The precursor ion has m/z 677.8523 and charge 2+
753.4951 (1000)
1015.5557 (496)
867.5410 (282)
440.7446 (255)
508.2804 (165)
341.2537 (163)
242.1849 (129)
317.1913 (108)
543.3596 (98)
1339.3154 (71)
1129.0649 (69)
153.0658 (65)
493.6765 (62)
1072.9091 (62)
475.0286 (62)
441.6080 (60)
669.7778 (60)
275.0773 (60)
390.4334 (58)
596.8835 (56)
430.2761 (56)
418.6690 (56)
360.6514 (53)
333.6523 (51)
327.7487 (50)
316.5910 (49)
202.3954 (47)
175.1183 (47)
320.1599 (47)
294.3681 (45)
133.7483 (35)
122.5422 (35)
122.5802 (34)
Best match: DDEQNPLLLAAR, 99%
Chemical formula: C57H95N17O21
Calculated monoisotopic mass: 1353.6888 Da
Precursor error: +0.9 ppm
Intensity explained: 40%
Cleavages seen: 6 of 11
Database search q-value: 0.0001
Observed mass: 1353.690 Da
Peak labels:
| m/z | ion |
|---|---|
| 753.4951 | y7 |
| 867.5410 | y8 |
| 317.1913 | y3 |
| 543.3596 | y5 |
| 430.2761 | y4 |
| 175.1183 | y1 |

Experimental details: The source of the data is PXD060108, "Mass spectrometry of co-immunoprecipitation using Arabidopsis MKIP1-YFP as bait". Biological source: Arabidopsis thaliana. The sample: strain: Col-0; extract: anti-YFP co-immunoprecipitate. Proteolytic enzyme: trypsin. Measured on Q Exactive. Charge deconvolution was applied to those fragments whose charge was readable.